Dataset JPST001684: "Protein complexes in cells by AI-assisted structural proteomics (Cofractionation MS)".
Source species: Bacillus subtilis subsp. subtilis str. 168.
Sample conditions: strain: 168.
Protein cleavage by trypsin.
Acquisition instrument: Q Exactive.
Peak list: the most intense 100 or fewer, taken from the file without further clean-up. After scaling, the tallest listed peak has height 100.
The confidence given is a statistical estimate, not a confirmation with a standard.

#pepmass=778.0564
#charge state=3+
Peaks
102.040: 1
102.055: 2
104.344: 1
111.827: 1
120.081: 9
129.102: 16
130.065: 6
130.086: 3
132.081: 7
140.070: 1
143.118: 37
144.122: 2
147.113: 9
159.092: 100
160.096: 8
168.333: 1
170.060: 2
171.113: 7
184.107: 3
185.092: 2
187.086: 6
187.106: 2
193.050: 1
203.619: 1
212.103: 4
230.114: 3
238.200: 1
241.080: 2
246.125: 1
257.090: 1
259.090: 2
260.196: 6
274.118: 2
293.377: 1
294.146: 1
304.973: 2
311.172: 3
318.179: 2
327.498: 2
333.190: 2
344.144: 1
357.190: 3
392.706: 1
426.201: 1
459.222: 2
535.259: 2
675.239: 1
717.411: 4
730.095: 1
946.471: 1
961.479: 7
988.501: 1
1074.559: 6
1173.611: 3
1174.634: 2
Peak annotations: 102.06 is immonium E, 129.10 is y1-18, 130.09 is y1-17, 143.12 is a2, 144.12 is a2 13C, 147.11 is y1, 159.09 is immonium W, 160.10 is immonium W 13C, 171.11 is b2, 241.08 is int EE-18, 246.13 is int WS-28, 259.09 is int EE, 260.20 is y2, 274.12 is int WS, 357.19 is b3, 717.41 is y6, 961.48 is y8, 1074.56 is y9
Peptide matches:
1. GLWSEEEEAKVIEDAKEEIK (prob. 90%)
Formula: C102H162N24O38
Cleavages seen: 7 of 19
Protein's organism: Bacillus subtilis